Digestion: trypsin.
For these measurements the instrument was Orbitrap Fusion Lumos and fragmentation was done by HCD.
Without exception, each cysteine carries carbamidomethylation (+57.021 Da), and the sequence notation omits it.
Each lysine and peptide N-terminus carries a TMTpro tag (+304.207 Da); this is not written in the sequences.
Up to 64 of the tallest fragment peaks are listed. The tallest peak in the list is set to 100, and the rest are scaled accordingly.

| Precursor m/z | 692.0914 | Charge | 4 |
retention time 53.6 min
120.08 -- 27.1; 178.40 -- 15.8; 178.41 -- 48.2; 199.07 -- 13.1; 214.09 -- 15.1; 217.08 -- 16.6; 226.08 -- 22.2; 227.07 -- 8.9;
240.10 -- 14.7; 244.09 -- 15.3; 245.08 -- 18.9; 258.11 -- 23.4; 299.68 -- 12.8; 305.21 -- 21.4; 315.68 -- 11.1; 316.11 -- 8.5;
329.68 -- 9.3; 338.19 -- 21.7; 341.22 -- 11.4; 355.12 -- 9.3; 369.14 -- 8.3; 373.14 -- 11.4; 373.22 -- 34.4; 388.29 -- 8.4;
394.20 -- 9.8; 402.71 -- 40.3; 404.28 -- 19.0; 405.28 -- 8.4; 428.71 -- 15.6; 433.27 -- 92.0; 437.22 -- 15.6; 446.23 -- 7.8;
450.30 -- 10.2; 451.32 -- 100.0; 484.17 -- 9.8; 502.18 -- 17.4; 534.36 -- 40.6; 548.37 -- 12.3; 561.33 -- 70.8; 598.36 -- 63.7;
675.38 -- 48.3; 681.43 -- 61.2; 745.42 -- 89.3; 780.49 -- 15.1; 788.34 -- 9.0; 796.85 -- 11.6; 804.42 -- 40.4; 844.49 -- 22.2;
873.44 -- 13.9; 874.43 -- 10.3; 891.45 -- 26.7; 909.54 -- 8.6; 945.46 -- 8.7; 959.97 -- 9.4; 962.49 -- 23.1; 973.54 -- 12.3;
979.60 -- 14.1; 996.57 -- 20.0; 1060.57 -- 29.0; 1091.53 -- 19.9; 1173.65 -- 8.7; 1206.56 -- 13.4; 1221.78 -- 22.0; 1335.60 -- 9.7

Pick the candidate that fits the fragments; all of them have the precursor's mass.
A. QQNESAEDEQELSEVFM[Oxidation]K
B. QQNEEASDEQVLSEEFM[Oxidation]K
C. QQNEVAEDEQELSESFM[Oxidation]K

Final answer: A, QQNESAEDEQELSEVFM[Oxidation]K. Count of matched b and y ions: 18 for A, 12 for B and 9 for C.

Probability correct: 99%
Matched peaks: y1 at 451.32, b1 at 433.27, y3 at 745.42, b2 at 561.33, y2 at 598.36, y3-CH4SO at 681.43, b3 at 675.38, y2-CH4SO at 534.36, b4 at 804.42, y3 2+ at 373.22, y6 at 1060.57, imm(F) at 120.08, b5 at 891.45, int EQ at 258.11, b6 at 962.49, y4 at 844.49, int NE-H2O at 226.08, cleaved tag at 305.21, y6-CH4SO at 996.57, b7 at 1091.53, int ED at 245.08, int EDEQ at 502.18, int ES at 217.08, int NE at 244.09, y4-CH4SO at 780.49, int EQ-H2O at 240.10, b5-H2O at 873.44, b8 at 1206.56, int ES-H2O at 199.07, y2 2+ at 299.68, y5 at 973.54, int DEQ at 373.14, y3-CH4SO 2+ at 341.22, b5-NH3 at 874.43, b9 at 1335.60, int DEQ-H2O at 355.12, int ED-H2O at 227.07, b6-NH3 at 945.46, y7 at 1173.65, y5-CH4SO at 909.54, int AED at 316.11, a1 at 405.28